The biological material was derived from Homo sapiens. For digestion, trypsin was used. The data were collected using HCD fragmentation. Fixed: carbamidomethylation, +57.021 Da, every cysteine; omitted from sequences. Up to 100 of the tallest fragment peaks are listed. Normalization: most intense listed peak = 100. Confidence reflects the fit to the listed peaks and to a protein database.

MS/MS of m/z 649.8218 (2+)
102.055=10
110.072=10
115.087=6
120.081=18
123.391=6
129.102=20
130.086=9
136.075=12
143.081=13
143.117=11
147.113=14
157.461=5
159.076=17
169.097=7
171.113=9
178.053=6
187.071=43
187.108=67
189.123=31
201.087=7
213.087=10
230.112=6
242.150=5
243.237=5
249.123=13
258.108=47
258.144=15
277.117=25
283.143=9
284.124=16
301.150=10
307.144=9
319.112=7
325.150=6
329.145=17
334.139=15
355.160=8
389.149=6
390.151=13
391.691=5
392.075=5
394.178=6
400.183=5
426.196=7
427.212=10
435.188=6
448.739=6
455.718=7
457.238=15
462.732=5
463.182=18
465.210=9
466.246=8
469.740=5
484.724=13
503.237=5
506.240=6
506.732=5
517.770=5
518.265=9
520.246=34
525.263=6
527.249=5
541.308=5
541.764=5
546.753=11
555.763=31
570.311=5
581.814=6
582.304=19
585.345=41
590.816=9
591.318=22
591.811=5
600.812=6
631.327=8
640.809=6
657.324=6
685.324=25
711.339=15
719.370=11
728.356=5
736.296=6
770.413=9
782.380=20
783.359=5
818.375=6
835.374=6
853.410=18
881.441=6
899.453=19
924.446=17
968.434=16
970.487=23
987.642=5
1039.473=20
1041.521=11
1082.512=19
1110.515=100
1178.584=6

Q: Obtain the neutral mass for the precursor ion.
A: Neutral mass = 2 × (m/z − 1.00728) = 1297.629 Da.

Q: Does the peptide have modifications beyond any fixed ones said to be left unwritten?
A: Negative.

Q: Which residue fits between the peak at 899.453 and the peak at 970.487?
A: Peak-to-peak difference 71.034; matches alanine (A), residue mass 71.037.

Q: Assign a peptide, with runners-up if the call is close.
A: GEAAAERPGEAAVA (high)

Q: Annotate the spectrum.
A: 102.055 = immonium E | 159.076 = a2 | 171.113 = y2-18 | 187.071 = b2 | 189.123 = y2 | 230.112 = a3 | 242.150 = y3-18 | 258.108 = b3 | 284.124 = int PGE | 301.150 = a4 | 329.145 = b4 | 355.160 = int PGEA | 391.691 = b8(2+) | 400.183 = b5 | 426.196 = int PGEAA | 484.724 = b10(2+) | 520.246 = b11(2+) | 525.263 = int PGEAAV | 546.753 = b12-18(2+) | 555.763 = b12(2+) | 640.809 = precursor-18(2+) | 685.324 = b7 | 770.413 = y8 | 782.380 = b8 | 881.441 = y9-18 | 899.453 = y9 | 968.434 = b10 | 970.487 = y10 | 1039.473 = b11 | 1041.521 = y11 | 1110.515 = b12

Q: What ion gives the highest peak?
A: The m/z 1110.515 peak is b12, meaning the first 12 residues (GEAAAERPGEAA), charge 1+.

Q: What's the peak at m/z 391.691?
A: The peak at m/z 391.691 belongs to b8(2+), i.e. the first 8 residues (GEAAAERP), charge 2+.

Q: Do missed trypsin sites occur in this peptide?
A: Missed sites: 0.

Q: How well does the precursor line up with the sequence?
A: Using the theoretical m/z of 649.8204, one obtains an error of +2.2 ppm.